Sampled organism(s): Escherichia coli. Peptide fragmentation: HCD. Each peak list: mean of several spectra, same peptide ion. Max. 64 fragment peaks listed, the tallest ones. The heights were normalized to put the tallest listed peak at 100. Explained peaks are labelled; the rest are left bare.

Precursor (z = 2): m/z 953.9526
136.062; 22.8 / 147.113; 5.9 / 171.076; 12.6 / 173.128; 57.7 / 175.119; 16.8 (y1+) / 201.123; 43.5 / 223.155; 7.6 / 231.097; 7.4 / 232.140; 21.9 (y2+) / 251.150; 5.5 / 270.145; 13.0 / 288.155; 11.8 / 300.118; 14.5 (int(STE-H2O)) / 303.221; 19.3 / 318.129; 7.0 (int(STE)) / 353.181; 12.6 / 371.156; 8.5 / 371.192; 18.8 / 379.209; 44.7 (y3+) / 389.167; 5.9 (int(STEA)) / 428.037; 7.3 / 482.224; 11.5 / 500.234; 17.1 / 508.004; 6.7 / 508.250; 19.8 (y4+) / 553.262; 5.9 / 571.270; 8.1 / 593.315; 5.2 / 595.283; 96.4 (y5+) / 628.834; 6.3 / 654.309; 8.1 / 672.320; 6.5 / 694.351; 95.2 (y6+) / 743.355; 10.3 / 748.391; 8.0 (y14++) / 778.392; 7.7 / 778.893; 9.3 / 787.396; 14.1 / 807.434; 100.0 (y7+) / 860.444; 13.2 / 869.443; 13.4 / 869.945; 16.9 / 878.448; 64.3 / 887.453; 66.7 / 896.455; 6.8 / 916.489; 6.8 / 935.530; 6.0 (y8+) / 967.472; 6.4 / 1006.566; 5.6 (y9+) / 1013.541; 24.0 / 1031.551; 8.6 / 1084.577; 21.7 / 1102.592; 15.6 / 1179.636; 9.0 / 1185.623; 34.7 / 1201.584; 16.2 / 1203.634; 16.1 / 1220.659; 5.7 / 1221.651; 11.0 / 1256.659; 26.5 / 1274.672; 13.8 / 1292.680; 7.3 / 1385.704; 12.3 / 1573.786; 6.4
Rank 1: MS[+79.9663]LSTEATAKIVSEFGR (0.80); alternatively MSLS[+79.9663]TEATAKIVSEFGR (0.10); alternatively MSLSTEAT[+79.9663]AKIVSEFGR (0.10)
The doubt is over which residue is modified.